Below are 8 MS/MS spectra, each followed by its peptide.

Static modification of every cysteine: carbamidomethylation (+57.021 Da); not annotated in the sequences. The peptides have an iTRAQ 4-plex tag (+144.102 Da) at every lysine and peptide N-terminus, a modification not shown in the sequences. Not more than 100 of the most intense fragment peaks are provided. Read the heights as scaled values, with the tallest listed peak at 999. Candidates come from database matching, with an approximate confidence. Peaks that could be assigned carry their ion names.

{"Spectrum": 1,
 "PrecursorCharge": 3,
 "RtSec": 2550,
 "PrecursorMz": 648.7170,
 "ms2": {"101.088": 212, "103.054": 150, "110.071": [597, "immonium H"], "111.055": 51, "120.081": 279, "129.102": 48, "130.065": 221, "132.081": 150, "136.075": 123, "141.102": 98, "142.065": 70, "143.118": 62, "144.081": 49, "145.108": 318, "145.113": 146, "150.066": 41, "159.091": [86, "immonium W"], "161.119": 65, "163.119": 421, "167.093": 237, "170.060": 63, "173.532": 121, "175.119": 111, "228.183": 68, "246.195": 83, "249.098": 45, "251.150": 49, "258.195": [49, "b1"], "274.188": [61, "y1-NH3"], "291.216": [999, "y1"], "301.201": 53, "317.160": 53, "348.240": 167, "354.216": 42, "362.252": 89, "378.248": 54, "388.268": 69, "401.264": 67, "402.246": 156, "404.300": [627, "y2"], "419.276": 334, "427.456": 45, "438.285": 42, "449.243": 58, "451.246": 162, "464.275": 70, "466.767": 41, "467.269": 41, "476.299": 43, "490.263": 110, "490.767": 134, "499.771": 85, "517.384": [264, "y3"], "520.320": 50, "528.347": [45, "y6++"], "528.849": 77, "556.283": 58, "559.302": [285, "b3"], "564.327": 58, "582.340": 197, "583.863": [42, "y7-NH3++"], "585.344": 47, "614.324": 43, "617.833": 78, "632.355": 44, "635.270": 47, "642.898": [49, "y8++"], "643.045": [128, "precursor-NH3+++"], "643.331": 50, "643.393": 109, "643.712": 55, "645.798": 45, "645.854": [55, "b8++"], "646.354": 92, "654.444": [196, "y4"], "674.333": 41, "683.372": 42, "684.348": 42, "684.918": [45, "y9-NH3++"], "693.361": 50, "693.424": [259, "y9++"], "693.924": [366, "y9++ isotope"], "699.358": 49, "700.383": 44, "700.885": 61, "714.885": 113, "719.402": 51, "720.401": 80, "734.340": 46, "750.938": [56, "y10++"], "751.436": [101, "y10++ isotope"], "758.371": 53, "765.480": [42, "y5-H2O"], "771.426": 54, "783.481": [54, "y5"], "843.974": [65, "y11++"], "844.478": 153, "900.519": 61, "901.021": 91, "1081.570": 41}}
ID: IWDTTQKEHLLK (99%)
Intensity explained: 38% | Backbone bonds with an ion: 10 of 11 | Residues whose order the peaks leave open: T5-Q6

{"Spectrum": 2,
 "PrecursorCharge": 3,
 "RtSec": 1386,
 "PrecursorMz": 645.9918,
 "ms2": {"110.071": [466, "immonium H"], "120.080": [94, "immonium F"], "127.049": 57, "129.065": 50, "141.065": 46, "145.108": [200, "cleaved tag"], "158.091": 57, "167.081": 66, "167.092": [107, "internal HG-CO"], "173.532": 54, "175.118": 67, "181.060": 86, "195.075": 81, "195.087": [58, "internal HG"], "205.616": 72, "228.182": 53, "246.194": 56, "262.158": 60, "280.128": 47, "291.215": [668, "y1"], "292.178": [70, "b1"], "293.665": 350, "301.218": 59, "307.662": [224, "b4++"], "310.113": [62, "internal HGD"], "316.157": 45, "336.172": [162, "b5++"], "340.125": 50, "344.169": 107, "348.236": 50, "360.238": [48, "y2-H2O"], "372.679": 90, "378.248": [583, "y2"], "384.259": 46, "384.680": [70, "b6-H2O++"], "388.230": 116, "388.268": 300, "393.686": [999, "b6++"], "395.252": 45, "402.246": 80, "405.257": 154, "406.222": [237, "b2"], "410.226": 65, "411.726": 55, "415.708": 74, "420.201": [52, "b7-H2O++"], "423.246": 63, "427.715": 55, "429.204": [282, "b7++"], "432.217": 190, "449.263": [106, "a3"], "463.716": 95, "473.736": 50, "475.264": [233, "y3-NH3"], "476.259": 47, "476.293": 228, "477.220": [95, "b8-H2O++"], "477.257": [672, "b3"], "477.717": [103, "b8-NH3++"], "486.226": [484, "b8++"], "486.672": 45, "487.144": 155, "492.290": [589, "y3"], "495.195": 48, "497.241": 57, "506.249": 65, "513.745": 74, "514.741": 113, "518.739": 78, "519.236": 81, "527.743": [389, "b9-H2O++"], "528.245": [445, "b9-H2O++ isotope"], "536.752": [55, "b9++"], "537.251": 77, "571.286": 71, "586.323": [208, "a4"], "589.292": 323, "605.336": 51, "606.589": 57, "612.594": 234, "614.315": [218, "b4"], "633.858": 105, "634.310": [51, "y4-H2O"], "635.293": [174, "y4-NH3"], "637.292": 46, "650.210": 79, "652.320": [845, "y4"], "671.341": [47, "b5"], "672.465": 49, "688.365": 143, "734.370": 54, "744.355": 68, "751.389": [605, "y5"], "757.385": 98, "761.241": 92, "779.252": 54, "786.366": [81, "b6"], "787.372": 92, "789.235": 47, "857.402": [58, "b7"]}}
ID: FNAHGDANTIVCNSK (99%)
Intensity explained: 63% | Backbone bonds with an ion: 14 of 14 | Residues whose order the peaks leave open: none

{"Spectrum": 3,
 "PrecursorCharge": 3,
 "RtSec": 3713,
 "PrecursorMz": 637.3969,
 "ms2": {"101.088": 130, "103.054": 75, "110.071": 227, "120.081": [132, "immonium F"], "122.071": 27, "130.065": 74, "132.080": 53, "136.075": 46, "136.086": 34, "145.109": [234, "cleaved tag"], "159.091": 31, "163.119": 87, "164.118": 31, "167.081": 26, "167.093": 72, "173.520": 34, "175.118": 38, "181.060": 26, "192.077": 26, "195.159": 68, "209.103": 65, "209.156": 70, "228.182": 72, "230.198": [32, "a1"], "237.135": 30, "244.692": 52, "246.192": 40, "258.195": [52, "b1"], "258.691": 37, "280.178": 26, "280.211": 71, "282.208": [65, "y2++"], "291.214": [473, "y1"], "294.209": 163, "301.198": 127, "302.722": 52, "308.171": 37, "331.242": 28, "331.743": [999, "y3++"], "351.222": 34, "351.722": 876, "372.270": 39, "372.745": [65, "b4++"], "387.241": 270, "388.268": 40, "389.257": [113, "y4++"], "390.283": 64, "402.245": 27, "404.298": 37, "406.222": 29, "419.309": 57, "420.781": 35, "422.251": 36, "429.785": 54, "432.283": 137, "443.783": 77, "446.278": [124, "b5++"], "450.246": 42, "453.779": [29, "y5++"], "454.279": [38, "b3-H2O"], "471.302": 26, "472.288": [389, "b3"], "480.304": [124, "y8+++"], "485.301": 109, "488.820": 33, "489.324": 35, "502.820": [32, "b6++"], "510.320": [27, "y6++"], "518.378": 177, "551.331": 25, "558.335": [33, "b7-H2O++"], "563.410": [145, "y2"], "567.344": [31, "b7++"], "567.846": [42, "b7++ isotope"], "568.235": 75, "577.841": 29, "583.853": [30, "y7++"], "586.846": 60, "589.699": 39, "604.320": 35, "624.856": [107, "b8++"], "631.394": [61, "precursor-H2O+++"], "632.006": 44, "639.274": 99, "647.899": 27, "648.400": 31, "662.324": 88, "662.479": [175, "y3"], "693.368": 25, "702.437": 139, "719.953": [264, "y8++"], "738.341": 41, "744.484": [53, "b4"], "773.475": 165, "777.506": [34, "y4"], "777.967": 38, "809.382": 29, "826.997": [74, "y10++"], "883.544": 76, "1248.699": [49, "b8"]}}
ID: LVDKFLEDVKK (99%)
Intensity explained: 43% | Backbone bonds with an ion: 9 of 10 | Residues whose order the peaks leave open: V2-D3

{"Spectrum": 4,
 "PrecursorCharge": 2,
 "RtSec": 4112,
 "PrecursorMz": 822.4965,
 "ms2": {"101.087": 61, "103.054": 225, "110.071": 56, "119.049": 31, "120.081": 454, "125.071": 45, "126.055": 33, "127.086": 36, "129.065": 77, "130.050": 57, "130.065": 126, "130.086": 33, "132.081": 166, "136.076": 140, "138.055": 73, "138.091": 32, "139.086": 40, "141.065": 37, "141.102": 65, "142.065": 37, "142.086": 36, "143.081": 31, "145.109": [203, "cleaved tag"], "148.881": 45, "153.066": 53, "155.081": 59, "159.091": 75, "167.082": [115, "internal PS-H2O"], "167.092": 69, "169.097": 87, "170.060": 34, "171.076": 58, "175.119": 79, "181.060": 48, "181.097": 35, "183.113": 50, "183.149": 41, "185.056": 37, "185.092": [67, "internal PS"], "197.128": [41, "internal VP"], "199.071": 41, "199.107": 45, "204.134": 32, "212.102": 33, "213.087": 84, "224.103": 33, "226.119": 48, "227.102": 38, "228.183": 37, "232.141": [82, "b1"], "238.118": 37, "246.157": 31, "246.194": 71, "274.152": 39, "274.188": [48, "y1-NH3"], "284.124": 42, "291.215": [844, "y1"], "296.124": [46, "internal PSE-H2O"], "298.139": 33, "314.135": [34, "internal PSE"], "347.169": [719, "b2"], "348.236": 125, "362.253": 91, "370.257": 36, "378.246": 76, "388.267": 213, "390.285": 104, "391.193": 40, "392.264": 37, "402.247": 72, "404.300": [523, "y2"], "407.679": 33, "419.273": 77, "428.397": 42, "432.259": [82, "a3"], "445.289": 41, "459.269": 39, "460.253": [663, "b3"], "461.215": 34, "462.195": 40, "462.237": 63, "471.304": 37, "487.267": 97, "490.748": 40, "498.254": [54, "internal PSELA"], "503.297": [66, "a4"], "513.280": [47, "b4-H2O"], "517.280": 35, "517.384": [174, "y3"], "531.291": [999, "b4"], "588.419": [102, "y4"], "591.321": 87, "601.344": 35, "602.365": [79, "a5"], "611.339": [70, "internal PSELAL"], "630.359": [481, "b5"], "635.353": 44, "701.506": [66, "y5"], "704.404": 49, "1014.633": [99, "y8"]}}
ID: SDLAVPSELALLK (99%)
Intensity explained: 54% | Backbone bonds with an ion: 10 of 12 | Residues whose order the peaks leave open: P6-E8

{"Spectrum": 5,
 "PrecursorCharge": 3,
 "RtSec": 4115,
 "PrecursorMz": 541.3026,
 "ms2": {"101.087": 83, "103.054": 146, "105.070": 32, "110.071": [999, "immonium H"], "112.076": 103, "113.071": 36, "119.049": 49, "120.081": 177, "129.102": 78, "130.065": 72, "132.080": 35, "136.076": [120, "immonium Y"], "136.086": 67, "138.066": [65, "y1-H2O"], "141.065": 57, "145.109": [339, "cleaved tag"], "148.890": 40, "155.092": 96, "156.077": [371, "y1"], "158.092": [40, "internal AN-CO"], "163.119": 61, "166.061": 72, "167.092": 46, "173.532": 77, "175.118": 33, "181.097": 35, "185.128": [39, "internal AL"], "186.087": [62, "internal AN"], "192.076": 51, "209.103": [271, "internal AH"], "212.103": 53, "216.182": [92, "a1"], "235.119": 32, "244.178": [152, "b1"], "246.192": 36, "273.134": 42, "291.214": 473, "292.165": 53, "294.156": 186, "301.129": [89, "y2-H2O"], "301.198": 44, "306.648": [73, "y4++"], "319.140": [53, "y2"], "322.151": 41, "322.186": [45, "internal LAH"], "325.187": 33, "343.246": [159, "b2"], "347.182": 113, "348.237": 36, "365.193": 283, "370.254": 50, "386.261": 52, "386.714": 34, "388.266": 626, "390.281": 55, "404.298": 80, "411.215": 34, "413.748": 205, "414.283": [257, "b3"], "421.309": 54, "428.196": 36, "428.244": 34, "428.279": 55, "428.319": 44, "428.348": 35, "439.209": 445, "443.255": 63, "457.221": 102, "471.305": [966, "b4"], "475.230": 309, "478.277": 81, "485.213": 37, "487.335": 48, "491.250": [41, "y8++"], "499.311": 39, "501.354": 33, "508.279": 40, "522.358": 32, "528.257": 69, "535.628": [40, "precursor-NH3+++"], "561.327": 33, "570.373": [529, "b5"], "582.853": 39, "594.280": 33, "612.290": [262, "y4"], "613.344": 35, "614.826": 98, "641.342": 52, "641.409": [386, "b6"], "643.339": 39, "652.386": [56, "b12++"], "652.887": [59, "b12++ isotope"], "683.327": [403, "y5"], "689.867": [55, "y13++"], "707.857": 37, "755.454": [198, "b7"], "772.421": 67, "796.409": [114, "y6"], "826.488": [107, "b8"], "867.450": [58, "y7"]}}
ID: VVAGVANALAHRYH (90%)
Intensity explained: 52% | Backbone bonds with an ion: 12 of 13 | Residues whose order the peaks leave open: H11-R12

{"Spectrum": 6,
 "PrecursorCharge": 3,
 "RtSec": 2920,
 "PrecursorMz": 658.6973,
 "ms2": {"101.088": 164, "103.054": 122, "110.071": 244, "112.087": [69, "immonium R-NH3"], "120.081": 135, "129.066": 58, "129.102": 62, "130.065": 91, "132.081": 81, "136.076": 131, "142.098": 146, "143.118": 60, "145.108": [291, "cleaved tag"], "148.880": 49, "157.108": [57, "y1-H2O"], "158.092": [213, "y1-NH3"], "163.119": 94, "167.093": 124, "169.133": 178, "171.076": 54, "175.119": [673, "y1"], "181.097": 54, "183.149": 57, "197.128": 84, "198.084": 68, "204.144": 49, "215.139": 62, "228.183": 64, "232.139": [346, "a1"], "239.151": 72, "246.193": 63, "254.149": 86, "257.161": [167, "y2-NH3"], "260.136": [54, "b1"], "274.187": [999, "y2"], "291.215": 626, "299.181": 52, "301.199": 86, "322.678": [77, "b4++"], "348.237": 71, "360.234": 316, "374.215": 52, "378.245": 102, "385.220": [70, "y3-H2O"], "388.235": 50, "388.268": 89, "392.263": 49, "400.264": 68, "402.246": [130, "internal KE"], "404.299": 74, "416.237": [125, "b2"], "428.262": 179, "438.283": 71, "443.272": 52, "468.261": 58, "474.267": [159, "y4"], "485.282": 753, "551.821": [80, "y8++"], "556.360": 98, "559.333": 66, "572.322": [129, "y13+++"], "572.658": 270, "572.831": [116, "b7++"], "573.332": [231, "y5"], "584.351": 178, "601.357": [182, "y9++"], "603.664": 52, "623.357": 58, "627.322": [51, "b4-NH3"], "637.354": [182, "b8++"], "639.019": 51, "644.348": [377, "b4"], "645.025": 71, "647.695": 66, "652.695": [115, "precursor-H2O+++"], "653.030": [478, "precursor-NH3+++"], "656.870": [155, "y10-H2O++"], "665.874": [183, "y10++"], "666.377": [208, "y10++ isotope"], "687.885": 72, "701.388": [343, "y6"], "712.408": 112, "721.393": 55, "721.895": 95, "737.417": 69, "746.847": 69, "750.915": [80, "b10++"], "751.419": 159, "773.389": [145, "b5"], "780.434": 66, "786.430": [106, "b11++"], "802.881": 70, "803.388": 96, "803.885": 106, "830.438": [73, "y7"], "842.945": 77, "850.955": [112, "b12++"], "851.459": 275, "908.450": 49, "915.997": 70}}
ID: DRLDEVKEQVAEVR (99%)
Intensity explained: 47% | Backbone bonds with an ion: 12 of 13 | Residues whose order the peaks leave open: L3-D4

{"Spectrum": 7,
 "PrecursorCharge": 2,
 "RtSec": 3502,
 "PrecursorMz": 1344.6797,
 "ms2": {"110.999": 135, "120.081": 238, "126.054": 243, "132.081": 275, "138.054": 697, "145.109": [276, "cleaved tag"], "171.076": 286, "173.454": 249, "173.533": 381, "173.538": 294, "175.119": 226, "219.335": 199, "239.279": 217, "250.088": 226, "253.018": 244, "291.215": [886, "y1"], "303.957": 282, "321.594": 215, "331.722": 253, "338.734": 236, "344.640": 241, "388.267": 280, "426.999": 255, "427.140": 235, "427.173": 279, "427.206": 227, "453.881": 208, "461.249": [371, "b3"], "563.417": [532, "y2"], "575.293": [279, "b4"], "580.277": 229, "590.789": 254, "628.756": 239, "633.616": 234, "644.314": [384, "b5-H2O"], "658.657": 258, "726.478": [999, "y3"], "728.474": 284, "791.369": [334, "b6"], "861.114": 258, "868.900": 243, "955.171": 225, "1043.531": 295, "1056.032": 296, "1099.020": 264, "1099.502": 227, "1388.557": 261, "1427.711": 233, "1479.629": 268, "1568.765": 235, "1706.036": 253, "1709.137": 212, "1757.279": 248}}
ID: TSQNSELNNMQDLVEDYKK (90%)
Intensity explained: 26% | Backbone bonds with an ion: 6 of 18 | Residues whose order the peaks leave open: T1-Q3, S5-E6, L7-D16

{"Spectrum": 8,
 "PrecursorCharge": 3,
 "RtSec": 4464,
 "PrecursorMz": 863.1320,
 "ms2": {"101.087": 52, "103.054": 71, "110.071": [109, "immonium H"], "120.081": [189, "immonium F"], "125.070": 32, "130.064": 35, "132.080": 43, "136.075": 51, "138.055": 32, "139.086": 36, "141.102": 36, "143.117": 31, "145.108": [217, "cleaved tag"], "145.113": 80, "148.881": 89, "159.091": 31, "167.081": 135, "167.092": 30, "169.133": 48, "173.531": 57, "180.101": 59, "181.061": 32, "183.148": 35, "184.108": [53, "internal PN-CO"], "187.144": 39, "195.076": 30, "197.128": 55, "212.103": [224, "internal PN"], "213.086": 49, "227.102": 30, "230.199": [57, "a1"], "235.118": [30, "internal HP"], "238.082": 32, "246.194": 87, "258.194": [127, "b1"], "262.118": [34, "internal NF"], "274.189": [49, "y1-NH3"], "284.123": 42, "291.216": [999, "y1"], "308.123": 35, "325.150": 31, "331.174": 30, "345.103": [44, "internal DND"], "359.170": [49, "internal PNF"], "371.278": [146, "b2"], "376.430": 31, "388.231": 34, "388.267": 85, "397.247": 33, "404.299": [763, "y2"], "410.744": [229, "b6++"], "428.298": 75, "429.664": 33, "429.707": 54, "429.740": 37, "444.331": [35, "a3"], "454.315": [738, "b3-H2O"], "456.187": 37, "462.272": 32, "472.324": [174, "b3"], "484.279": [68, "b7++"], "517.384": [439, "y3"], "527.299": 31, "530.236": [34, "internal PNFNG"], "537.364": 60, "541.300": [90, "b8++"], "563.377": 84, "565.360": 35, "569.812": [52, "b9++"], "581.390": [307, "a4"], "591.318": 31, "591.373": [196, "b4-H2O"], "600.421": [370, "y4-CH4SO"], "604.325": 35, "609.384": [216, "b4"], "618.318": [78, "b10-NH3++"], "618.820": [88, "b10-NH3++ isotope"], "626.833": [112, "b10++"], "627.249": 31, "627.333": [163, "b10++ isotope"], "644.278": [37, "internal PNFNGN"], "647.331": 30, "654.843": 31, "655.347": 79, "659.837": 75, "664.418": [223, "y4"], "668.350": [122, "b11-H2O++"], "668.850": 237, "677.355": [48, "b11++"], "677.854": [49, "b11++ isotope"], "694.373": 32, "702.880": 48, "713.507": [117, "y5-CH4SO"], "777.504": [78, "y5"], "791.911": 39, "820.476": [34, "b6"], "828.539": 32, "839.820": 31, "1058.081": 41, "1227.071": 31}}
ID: IITHPNFNGNTLDNDIM(ox)LIK (99%)
Intensity explained: 71% | Backbone bonds with an ion: 15 of 19 | Residues whose order the peaks leave open: P5-N6, L12-D15

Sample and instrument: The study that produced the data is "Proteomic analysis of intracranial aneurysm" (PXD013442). Taxonomy: Homo sapiens. The study examines the proteomic basis of intracranial aneurysm formation, rupture and subsequent cerebral vasospasm. Pooled brain vessel tissue and serum from three patient subgroups with intracranial aneurysm and a control group without cerebrovascular disorder were compared by iTRAQ labelling, with each run holding all four groups. The sample: material: brain vessel tissue; groups in itraq mix: control and three intracranial aneurysm subgroups (pooled). Peptides were produced with trypsin as the protease. The fragmentation method was HCD, and the measurements were made on LTQ Orbitrap.